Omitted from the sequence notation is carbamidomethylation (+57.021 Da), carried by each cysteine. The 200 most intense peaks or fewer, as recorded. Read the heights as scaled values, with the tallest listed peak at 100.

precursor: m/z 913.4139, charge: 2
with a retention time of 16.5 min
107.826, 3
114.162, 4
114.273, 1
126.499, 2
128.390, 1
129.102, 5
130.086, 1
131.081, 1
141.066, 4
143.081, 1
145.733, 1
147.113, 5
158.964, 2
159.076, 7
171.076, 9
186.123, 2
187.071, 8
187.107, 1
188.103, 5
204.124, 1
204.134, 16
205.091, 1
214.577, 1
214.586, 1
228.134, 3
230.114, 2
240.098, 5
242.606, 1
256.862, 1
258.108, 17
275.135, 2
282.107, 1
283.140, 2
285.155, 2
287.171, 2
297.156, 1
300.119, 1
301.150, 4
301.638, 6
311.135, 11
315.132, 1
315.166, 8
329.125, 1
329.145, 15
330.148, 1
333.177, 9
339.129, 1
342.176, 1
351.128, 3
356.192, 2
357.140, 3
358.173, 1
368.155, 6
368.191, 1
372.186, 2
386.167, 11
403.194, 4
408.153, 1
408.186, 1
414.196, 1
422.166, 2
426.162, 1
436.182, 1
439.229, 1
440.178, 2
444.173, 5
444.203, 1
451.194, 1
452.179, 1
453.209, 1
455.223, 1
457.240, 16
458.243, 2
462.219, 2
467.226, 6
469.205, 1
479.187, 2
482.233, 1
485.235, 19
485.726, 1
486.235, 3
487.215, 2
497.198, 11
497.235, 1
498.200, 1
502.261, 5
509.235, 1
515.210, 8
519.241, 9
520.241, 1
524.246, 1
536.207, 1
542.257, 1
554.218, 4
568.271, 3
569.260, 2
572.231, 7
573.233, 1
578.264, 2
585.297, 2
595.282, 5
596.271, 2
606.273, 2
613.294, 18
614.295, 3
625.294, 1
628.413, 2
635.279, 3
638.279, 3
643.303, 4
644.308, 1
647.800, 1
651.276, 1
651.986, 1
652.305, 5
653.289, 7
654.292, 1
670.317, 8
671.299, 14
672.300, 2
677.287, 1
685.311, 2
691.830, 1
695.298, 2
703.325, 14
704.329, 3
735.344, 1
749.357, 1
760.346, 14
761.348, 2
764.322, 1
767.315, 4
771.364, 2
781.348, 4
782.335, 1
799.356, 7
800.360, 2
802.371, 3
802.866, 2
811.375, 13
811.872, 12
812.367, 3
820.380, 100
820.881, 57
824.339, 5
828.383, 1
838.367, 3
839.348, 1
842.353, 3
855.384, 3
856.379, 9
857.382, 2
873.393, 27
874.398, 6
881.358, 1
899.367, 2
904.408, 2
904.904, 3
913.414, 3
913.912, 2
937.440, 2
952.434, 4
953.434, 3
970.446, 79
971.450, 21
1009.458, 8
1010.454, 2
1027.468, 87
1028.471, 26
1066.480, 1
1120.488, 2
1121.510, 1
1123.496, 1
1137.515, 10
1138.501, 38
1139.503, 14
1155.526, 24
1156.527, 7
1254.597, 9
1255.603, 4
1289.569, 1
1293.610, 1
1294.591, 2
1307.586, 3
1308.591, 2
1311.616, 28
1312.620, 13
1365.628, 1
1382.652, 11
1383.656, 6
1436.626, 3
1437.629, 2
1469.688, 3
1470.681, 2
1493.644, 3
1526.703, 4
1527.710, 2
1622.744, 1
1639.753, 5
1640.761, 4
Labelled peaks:
y1	147.113
y2	204.134
y3	333.177
y4	462.219
y5	519.241
y6	606.273
y7	703.325
y8	760.346
y9	873.393
y10	970.446
y10^2+	485.726
y11	1027.468
y12	1155.526
y12^2+	578.264
y13	1254.597
y14	1311.616
y15	1382.652
y15^2+	691.830
y16	1469.688
y16^2+	735.344
y17	1526.703
y18	1639.753
y18^2+	820.380
b2	187.071
b3	300.119
b4	357.140
b5	444.173
b6	515.210
b7	572.231
b8	671.299
b9	799.356
b10	856.379
b12	1066.480
b13	1123.496
b15	1307.586
b17	1493.644
y1-H2O	129.102
y1-NH3	130.086
y2-H2O	186.123
y2-NH3	187.107
y3-H2O	315.166
y4-H2O	444.203
y7-H2O	685.311
y9-H2O	855.384
y10-H2O	952.434
y11-H2O	1009.458
y12-H2O	1137.515
y12-NH3	1138.501
y12-H2O^2+	569.260
y14-H2O	1293.610
y14-NH3	1294.591
y14-NH3^2+	647.800
y15-NH3	1365.628
y18-H2O^2+	811.375
b3-H2O	282.107
b4-H2O	339.129
b5-H2O	426.162
b6-H2O	497.198
b7-H2O	554.218
b8-H2O	653.289
b9-H2O	781.348
b9-NH3	782.335
b10-H2O	838.367
b10-NH3	839.348
b15-H2O	1289.569
a2	159.076
a4	329.145
a6	487.215
a8	643.303
a9	771.364
a10	828.383
precursor-H2O^2+	904.408
precursor^2+	913.414
internal-P[Oxidation]G-CO	143.081
internal-P[Oxidation]G	171.076
internal-VQ	228.134
internal-P[Oxidation]GS-H2O	240.098
internal-P[Oxidation]GS	258.108
internal-QGP	283.140
internal-GVQ	285.155
internal-GVQG	342.176
internal-AGVQ	356.192
internal-P[Oxidation]GSAG	386.167
internal-P[Oxidation]GSAGV	485.235
internal-PP[Oxidation]GPSG	509.235
a4 iso1	330.148
internal-P[Oxidation]GSAGV iso1	486.235
b6-H2O iso1	498.200
y5 iso1	520.241
b7 iso1	573.233
a8 iso1	644.308
b8-H2O iso1	654.292
b8 iso1	672.300
y7 iso1	704.329
y8 iso1	761.348
b9 iso1	800.360
y18-H2O^2+ iso1	811.872
y18-H2O^2+ iso2	812.367
y18^2+ iso1	820.881
b10 iso1	857.382
y9 iso1	874.398
precursor-H2O^2+ iso1	904.904
precursor^2+ iso1	913.912
y10-H2O iso1	953.434
y10 iso1	971.450
y11-H2O iso1	1010.454
y11 iso1	1028.471
y12-NH3 iso1	1139.503
y12 iso1	1156.527
y13 iso1	1255.603
b15 iso1	1308.591
y14 iso1	1312.620
y15 iso1	1383.656
y16 iso1	1470.681
y17 iso1	1527.710
y18 iso1	1640.761
Leading candidate: GEP[Oxidation]GSAGVQGPP[Oxidation]GPSGEEGK
Estimated probability: 90%
PTMs: oxidation on P3 and oxidation on P12
Formula: C74H116N22O32
Calculated mass: 1824.8126 Da
Backbone bonds with an ion: 18 of 19
Protein's organism: Xenopus laevis
Order taken from the database: G1-E2

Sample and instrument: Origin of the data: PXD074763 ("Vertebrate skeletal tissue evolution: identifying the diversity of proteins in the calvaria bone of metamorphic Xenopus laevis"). The sample comes from Xenopus laevis. Sample conditions: material: calvaria bone (frontoparietal); time: stage NF60 (metamorphic tadpole). Cleavage enzyme: trypsin. Instrument and fragmentation method: Q Exactive HF-X, HCD.